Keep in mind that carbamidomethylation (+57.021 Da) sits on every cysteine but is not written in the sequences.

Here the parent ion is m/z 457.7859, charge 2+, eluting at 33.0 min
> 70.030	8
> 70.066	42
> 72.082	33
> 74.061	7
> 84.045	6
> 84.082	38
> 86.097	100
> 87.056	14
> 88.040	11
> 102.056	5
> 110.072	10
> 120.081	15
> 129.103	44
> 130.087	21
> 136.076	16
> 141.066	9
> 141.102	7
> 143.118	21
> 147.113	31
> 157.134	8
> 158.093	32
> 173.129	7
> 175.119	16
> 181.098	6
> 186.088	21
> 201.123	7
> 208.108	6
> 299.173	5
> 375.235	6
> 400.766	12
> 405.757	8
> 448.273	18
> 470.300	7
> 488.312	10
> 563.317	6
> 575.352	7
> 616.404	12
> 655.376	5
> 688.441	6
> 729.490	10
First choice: NALKDLLK (99%)
Modified residues: none; Elemental formula: C41H75N11O12; Theoretical neutral mass: 913.5597 Da; Precursor error: -2.6 ppm; Explained intensity: 57%; Backbone bonds with an ion: 6 of 7; Observed mass: 913.557 Da
Assignments:
- 86.097: immonium L/I
- 129.103: y1-H2O
- 84.082: immonium K-NH3
- 158.093: a2
- 147.113: y1
- 130.087: y1-NH3
- 186.088: b2
- 87.056: a1
- 616.404: y5
- 400.766: y7(2+)
- 88.040: immonium D
- 729.490: y6
- 488.312: y4
- 470.300: y4-H2O
- 299.173: b3
- 655.376: b6

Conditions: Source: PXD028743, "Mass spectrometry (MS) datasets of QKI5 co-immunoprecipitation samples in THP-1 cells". Species sampled: Homo sapiens. Co-immunoprecipitation of the RNA-binding protein QKI5 from nuclear lysates of THP-1 monocytic leukemia cells, followed by LC-MS/MS, to identify QKI5-interacting proteins. QKI5 pull-downs are compared with an IgG control pull-down. Experimental condition: strain: THP-1; material: nuclear lysate; treatment: anti-QKI5 immunoprecipitation. Peptides were generated by digestion with trypsin. MS2 spectra: HCD, acquired on Q Exactive.